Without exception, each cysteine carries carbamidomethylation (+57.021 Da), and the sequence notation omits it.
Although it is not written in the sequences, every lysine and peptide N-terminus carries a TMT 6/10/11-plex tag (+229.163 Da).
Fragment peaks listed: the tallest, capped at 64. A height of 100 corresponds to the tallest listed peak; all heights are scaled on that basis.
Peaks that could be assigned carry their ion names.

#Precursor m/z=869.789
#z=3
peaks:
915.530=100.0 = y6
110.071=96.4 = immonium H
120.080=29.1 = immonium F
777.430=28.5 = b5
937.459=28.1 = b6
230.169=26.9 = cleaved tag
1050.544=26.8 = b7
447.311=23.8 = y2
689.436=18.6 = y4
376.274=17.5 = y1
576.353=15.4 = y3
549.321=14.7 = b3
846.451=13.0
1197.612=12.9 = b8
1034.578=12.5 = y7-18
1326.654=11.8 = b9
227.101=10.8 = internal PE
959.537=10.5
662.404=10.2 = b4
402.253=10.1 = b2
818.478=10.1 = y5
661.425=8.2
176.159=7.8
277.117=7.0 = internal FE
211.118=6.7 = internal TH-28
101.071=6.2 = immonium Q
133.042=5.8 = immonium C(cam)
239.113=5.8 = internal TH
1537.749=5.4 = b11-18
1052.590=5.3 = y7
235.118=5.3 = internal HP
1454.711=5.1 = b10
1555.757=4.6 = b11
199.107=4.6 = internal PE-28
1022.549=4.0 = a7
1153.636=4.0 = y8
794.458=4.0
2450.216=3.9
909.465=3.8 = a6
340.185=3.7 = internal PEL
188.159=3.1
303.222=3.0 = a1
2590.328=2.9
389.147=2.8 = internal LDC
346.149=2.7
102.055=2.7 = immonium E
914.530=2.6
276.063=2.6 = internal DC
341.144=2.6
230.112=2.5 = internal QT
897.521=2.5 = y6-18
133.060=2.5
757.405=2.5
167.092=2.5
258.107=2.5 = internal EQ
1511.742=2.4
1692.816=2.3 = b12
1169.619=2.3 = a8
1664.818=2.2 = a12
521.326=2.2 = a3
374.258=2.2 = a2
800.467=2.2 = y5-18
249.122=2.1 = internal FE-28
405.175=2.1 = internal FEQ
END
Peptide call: TAFLDCLFEQTHPELEAK
Confidence: firm, 99%
Next best: none in contention
Share of listed intensity explained: 90% | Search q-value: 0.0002 | From protein: 116 kDa U5 small nuclear ribonucleoprotein component (NEMVEDRAFT_v1g189775, A7SGZ8) | Observed mass: 2606.345 Da

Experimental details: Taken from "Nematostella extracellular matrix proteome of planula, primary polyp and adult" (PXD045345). The sample derives from Nematostella vectensis. Mesoglea decellularized with N-lauryl-sarcosinate and water washes; proteins solubilized in 1 M DTT at 90 °C, TCA precipitated, SP3 trypsin digestion, TMT10plex labelling pooled as TMT9plex, offline high pH RP fractionation, LC-MS/MS on Q Exactive. The sample: material: decellularized mesoglea (extracellular matrix). Protease: trypsin. The experiment used Q Exactive as its mass spectrometer.